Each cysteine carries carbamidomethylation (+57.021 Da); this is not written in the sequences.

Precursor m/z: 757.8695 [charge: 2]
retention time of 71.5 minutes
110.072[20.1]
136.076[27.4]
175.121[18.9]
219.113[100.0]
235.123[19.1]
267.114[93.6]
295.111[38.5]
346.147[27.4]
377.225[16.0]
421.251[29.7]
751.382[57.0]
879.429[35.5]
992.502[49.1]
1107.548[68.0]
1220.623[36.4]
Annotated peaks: 175.121 y1 +R | 421.251 y3 +FV | 751.382 y6 +SQD | 879.429 y7 +Q | 992.502 y8 +L | 1107.548 y9 +D | 1220.623 y10 +I | 295.111 b2 +YM | 267.114 a2 | 136.076 imm(Y)
Top candidate: YMIDLQSQDFVR
P(correct): 0.99
Mods: none
Calculated mass: 1513.7235 Da
Precursor error: +0.6 ppm
Explained intensity: 71%
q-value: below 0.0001
Taxon: Streptococcus pneumoniae
Neutral mass: 1513.724 Da

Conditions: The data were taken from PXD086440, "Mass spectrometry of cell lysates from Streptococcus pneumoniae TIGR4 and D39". Species listed for the study: Streptococcus pneumoniae TIGR4 and Streptococcus pneumoniae D39. Filtered lysates separated on Superdex 75 SEC; fractions 4-5 concentrated (10 kDa cutoff), run on 12% SDS-PAGE, Coomassie-stained bands excised and trypsin-digested; LC-MS/MS on Q Exactive HF. enzyme=trypsin. The mass spectrometer used for acquisition was Q Exactive HF.